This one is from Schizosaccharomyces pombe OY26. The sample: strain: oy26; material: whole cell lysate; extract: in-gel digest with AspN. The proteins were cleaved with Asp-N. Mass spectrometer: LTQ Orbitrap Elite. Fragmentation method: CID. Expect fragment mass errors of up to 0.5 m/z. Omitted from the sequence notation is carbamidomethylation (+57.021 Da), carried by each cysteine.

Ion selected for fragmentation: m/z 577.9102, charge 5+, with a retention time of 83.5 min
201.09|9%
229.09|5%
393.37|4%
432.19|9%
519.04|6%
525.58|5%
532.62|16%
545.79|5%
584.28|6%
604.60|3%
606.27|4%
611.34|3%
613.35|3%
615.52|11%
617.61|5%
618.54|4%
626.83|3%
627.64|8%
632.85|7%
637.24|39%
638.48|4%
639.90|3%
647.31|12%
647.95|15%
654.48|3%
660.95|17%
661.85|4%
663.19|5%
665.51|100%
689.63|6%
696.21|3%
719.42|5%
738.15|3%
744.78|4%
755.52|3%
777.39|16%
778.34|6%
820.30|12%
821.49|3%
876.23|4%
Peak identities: 201.09 (a2) | 229.09 (b2) | 393.37 (y3) | 647.31 (y10++) | 719.42 (y5) | 755.52 (y12++) | 777.39 (y19+++ or b20+++) | 820.30 (y6) | 821.49 (y6 isotope) | 876.23 (y14++)
Putative peptide: DLLSKVNEHVLKSEPFTKTYYFAR (90%)
Formula: C134H205N33O38 | Calculated mass: 2884.5123 Da | Mass error: +0.8 ppm | Share of listed intensity explained: 19% | Bonds covered: 7 of 23 | Observed mass: 2884.515 Da | Residues whose order the peaks leave open: D1-L2, L3-V10, L11-K12, S13-E14, P15-K18, F22-R24